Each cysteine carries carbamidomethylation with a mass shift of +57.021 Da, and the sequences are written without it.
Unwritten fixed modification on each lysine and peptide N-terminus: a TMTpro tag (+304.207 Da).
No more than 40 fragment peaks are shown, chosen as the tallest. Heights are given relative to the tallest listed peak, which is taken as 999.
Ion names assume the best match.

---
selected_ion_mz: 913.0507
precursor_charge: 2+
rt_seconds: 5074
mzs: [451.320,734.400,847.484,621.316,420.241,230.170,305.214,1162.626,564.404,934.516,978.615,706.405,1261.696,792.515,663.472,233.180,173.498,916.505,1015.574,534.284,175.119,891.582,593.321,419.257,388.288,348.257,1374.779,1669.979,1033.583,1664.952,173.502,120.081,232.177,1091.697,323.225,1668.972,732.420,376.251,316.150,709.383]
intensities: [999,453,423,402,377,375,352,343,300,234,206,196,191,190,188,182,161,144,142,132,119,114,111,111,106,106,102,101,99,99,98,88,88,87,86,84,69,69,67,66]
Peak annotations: tag ion = 305.214, internal SVE = 316.150, b1 = 420.241, y1 = 451.320, b2 = 534.284, y2 = 564.404, a3 = 593.321, b3 = 621.316, y3 = 663.472, a4 = 706.405, b4 = 734.400, y4 = 792.515, b5 = 847.484, y5 = 891.582, b6-H2O = 916.505, b6 = 934.516, y6 = 978.615, b7-H2O = 1015.574, b7 = 1033.583, y7 = 1091.697, b8 = 1162.626, b9 = 1261.696, b10 = 1374.779
Matches:
  DNSILSVEVIK [99%]
Calculated monoisotopic mass: 1824.0854 Da

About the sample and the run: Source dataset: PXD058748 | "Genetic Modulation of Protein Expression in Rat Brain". The sample under study is from Rattus norvegicus. Sample details: material: whole brain. Enzymatic digestion was performed using trypsin. MS/MS on Orbitrap Fusion, fragmentation by HCD.